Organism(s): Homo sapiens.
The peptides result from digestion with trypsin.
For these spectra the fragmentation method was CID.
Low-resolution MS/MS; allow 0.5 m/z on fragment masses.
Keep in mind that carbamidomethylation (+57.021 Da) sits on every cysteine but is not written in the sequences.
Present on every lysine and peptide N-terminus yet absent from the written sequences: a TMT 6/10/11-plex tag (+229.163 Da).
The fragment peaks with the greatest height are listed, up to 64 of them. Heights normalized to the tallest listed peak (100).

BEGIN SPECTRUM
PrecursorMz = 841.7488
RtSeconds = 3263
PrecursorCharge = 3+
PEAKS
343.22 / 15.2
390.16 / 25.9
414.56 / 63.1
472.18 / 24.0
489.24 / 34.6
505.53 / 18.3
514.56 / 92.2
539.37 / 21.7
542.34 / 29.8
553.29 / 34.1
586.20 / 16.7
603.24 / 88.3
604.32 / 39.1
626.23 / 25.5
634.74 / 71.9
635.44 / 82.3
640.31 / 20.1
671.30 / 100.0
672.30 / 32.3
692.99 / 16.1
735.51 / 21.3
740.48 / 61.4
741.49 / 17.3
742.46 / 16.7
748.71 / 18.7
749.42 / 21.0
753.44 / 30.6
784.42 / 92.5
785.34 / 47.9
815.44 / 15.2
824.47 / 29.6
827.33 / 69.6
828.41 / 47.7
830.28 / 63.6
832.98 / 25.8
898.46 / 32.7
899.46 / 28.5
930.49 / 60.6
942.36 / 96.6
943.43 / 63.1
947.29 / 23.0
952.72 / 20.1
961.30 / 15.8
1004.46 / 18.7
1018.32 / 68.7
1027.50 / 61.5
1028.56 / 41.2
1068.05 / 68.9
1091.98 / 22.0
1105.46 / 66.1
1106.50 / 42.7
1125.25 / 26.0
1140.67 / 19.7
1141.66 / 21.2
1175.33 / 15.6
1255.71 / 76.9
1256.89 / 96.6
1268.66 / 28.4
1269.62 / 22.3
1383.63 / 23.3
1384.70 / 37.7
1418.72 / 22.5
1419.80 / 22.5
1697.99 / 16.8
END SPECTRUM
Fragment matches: 390.16 is y3 +NTR | 489.24 is y4 +V | 603.24 is y5 +N | 740.48 is y6 +H | 827.33 is y7 +S | 942.36 is y8 +D | 1105.46 is y9 +Y | 553.29 is y9^2+ | 1268.66 is y10 +Y | 634.74 is y10^2+ | 1383.63 is y11 +D | 748.71 is y12^2+ +L | 343.22 is b1 +I | 542.34 is b3 +AQ | 671.30 is b4 +E | 784.42 is b5 +L | 898.46 is b6 +N | 1027.50 is b7 +E | 1140.67 is b8 +L | 1255.71 is b9 +D | 1418.72 is b10 +Y | 961.30 is b14^2+ | 1018.32 is b15^2+ +N | 1175.33 is b18^2+ +VNT | 586.20 is y5-NH3 | 472.18 is y4-NH3 or y8^2+ | 626.23 is y10-NH3^2+ or y10-H2O^2+ | 604.32 is y5 13C | 672.30 is b4 13C | 741.49 is y6 13C | 785.34 is b5 13C | 828.41 is y7 13C | 943.43 is y8 13C | 1028.56 is b7 13C | 1106.50 is y9 13C | 1269.62 is y10 13C | 1419.80 is b10 13C
Call: IAQELNELDYYDSHNVNTR
Assignment confidence: 99%
Modified residues: only the fixed ones
Monoisotopic mass: 2522.2240 Da
Explained intensity: 62%
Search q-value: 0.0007
Source protein: Alpha-actinin-4 (ACTN4, O43707)
Residues: 476-494
Measured neutral mass: 2522.225 Da
Termini: one end was not made by the enzyme
Residues whose order the peaks leave open: A2-Q3, N17-T18